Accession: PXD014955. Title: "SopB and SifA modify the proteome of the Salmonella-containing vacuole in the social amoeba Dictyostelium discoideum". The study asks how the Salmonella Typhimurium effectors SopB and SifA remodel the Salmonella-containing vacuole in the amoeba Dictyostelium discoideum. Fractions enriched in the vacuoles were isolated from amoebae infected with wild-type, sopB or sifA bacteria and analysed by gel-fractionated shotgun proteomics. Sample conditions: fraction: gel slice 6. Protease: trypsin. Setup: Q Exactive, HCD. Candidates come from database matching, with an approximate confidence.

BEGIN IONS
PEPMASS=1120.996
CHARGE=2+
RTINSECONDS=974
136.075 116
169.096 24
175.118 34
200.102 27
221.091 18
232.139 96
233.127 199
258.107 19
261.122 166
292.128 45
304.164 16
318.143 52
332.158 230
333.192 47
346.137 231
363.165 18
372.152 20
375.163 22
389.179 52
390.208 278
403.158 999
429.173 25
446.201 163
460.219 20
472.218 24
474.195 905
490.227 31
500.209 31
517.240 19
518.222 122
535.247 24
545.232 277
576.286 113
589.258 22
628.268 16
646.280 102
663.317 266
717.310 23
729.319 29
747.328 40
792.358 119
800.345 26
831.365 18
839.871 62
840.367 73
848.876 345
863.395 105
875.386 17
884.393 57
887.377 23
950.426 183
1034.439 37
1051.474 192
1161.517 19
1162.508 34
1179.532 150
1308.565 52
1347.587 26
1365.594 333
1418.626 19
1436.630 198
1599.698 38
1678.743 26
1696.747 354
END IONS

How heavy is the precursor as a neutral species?
2239.977 Da, calculated as (m/z − 1.00728) × 2.

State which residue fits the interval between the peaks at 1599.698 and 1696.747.
The two peaks differ by 97.049; this matches proline (P), residue mass 97.053.

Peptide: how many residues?
22 residues long.

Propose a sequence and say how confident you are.
(-17.03)-QAYGAAPYAGEQTSAESWGTGR
Reliability: 99%

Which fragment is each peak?
- 136.075: Imm-Y
- 169.096: int(AP)
- 175.118: y1
- 200.102: int(GAA)
- 221.091: int(YG)
- 232.139: y2
- 233.127: int(PY-28)
- 258.107: int(EQ)
- 261.122: int(PY)
- 292.128: int(AYG)
- 318.143: a3
- 332.158: int(APY)
- 346.137: b3
- 363.165: int(AYGA)
- 375.163: a4
- 389.179: int(PYAG)
- 390.208: y4
- 403.158: b4
- 446.201: a5
- 474.195: b5
- 517.240: a6
- 518.222: int(PYAGE)
- 545.232: b6
- 576.286: y5
- 646.280: y12-17^2+
- 663.317: y6
- 792.358: y7
- 800.345: y15^2+
- 839.871: y16-18^2+
- 840.367: y16-17^2+
- 848.876: y16^2+
- 863.395: y8
- 875.386: y17-18^2+
- 884.393: y17^2+
- 950.426: y9
- 1034.439: y10-17
- 1051.474: y10
- 1161.517: y11-18
- 1162.508: y11-17
- 1179.532: y11
- 1308.565: y12
- 1347.587: y13-18
- 1365.594: y13
- 1418.626: y14-18
- 1436.630: y14
- 1599.698: y15
- 1678.743: y16-18
- 1696.747: y16

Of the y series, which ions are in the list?
y1, y2, y4, y5, y6, y7, y8, y9, y10, y11, y12, y13, y14, y15, y16 and y17.

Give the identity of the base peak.
The ion at m/z 403.158 is b4, corresponding to the first 4 residues (QAYG), charge 1+.